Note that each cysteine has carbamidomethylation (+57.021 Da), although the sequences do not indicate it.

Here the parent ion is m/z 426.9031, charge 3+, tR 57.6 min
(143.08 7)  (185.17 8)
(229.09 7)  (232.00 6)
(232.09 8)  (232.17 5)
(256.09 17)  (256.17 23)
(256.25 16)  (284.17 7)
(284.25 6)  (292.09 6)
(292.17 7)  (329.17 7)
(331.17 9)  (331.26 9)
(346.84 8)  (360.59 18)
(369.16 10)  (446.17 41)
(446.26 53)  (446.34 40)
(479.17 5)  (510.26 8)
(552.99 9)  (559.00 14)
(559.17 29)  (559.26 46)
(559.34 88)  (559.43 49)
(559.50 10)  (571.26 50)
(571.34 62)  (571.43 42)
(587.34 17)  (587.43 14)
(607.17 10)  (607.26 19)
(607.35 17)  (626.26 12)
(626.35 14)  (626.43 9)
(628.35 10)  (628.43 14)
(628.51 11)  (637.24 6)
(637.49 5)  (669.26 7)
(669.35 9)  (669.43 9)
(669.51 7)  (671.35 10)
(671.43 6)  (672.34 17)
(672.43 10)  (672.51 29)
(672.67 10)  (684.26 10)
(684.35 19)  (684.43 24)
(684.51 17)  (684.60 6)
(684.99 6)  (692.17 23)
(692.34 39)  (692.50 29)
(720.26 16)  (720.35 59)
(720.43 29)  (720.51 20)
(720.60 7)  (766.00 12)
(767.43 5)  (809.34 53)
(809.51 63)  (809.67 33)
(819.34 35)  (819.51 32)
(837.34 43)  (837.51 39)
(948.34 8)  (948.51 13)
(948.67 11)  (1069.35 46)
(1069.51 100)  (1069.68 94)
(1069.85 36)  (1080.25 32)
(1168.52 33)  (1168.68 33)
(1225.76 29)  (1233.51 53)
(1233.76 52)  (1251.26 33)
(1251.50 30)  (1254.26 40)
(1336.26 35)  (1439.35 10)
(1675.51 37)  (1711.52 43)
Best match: YKEGEIIDIAK (very likely, 90%)
PTMs: none; Theoretical neutral mass: 1277.6867 Da; Matched intensity: 12%; From protein: Penta-phosphate guanosine-3'-pyrophosphohydrolase (TS59_0522, A0AAE2EJA7)
Interpreted peaks: b2 = 292.17 | y3 = 331.17 | b6^2 = 360.59 | y4 = 446.26 | y5 = 559.34 | b5 = 607.26 | y6 = 672.51 | b6 = 720.35 | b8 = 948.51

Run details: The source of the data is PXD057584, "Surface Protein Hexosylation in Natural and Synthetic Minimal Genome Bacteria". Organisms in this study: Mycoplasmoides genitalium G37 and Mycoplasma mycoides subsp. capri str. GM12. The sample: strain: JCVI-Syn3A; material: membrane-enriched cell fraction; genotype: synthetic minimal genome; medium: SP4 medium with 3 mg/mL maltose; time: stationary phase; extract: trypsin/Lys-C digest, C18 cleanup. The protease here was trypsin. The experiment used LTQ Orbitrap Velos Pro as its mass spectrometer. Fragment masses are of low resolution, good to about 0.5 m/z.